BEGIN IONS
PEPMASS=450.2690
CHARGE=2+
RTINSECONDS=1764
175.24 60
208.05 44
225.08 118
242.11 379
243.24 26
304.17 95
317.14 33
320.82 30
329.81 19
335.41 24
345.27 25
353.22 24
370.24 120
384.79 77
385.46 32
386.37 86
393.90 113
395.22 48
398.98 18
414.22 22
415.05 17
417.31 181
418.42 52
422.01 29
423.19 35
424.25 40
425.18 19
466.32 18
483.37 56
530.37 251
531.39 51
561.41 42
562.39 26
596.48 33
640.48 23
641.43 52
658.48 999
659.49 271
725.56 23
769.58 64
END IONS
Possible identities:
1. LQQILER - firm, 99%
Chemical formula: C39H70N12O12 | Monoisotopic mass: 898.5236 Da | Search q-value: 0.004 | Protein: TNF receptor superfamily member 6b (TNFRSF6B, A0A8V1A134) | Protein positions: 279-285 | Protein's organism: Gallus gallus | Residues whose order the peaks leave open: none
Labelled peaks:
- y1, 175.24
- b2-NH3, 225.08
- b2, 242.11
- y2, 304.17
- b3-NH3, 353.22
- b3, 370.24
- y6++, 393.90
- y3, 417.31
- y3 isotope, 418.42
- b4-NH3, 466.32
- b4, 483.37
- y4, 530.37
- y4 isotope, 531.39
- b5, 596.48
- y5-H2O, 640.48
- y5-NH3, 641.43
- y5, 658.48
- y5 isotope, 659.49
- b6, 725.56
- y6-NH3, 769.58

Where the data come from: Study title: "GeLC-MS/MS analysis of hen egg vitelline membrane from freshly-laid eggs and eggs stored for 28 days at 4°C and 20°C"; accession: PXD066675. Organism: Gallus gallus. Recorded for this sample: strain: Lohmann Tradition laying hens; material: egg vitelline membrane; time: 0 days (freshly laid); treatment: none (freshly laid). The peptides come from proteins digested with trypsin. MS instrument: LTQ Orbitrap Velos. Fragments were measured at unit resolution, so match them within 0.5 m/z.